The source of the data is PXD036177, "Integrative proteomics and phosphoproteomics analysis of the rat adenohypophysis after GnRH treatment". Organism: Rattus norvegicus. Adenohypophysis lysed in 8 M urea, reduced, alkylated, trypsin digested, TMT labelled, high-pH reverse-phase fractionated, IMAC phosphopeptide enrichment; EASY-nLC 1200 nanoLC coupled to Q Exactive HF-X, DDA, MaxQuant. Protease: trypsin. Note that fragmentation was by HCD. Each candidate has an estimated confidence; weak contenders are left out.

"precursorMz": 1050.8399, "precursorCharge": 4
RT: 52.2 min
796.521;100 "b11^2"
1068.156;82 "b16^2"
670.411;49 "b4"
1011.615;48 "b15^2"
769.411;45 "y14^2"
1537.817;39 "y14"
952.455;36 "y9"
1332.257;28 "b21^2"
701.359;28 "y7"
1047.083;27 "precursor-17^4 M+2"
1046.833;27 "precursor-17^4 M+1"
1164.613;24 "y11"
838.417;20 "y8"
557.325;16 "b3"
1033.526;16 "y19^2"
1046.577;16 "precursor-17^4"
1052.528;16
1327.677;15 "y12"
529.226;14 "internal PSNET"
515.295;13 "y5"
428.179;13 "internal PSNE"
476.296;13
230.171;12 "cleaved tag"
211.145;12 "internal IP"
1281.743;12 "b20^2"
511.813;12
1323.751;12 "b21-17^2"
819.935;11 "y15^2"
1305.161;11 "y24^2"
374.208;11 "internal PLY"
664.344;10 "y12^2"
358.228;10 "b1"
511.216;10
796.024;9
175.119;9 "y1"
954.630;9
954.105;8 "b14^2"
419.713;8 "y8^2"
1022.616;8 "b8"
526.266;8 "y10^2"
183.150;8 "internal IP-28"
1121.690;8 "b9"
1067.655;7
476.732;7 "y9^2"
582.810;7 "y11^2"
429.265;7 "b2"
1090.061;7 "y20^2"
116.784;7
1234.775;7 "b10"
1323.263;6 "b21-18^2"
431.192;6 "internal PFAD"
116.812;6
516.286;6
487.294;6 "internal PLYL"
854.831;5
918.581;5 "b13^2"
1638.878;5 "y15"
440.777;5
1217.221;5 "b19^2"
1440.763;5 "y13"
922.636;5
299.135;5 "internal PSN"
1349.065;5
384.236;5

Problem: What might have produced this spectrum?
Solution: (+229.16)-QAQIPLAAVIK(+229.16)PFADIPSNETPLYLVNHGESGPVR
Match probability: 99%
Other possibilities: n/a

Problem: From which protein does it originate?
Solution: SEC24 homolog D, COPII coat complex component (ENSRNOG00000070921, A0A8I6AII2), residues 348 to 382 (not unique: other genes encoding it, 1).